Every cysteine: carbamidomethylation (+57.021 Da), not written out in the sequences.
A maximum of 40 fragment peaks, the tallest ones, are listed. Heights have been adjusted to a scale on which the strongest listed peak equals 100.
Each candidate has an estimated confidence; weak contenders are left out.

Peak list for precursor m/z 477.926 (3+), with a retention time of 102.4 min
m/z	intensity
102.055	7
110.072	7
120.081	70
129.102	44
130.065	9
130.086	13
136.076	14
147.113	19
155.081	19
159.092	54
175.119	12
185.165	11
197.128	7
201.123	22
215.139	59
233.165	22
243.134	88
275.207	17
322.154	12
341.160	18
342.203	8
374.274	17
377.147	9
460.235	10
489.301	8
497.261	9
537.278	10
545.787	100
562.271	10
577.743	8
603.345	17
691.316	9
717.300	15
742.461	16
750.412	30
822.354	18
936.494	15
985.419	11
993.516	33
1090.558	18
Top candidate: IEVPGWFNDVKK
Match confidence: confident, 99%
Monoisotopic mass: 1430.7558 Da
Bonds covered: 10 of 11
Protein match: T-cell immunoglobulin and mucin domain-containing protein 4 (Timd4, Q6U7R4)
Taxon: Mus musculus
Residues whose order the peaks leave open: I1-E2
Assignments: {"102.055": "immonium E", "120.081": "immonium F", "129.102": "y1-H2O+", "130.086": "y1-NH3+", "147.113": "y1+", "155.081": "int. PG", "159.092": "immonium W", "197.128": "int. VP", "215.139": "a2+", "243.134": "b2+", "275.207": "y2+", "341.160": "int. PGW", "342.203": "b3+", "374.274": "y3+", "377.147": "int. FND", "460.235": "y7-NH3++", "489.301": "y4+", "497.261": "y8++", "537.278": "y9-NH3++", "545.787": "y9++", "603.345": "y5+", "717.300": "int. PGWFND", "750.412": "y6+", "936.494": "y7+", "993.516": "y8+", "1090.558": "y9+"}

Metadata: The origin of the sample is Mus musculus. Label-free quantitative proteomics of integral membrane fractions from brain and other organs of adult wild-type mice, used to compare the abundance of calcium transport systems (PMCA, NCX, SERCA) across tissues. There is one run per tissue. Conditions of this sample: genotype: wild type; material: spleen; extract: integral membrane fraction (carbonate-extracted); time: adult. The peptides come from proteins digested with trypsin.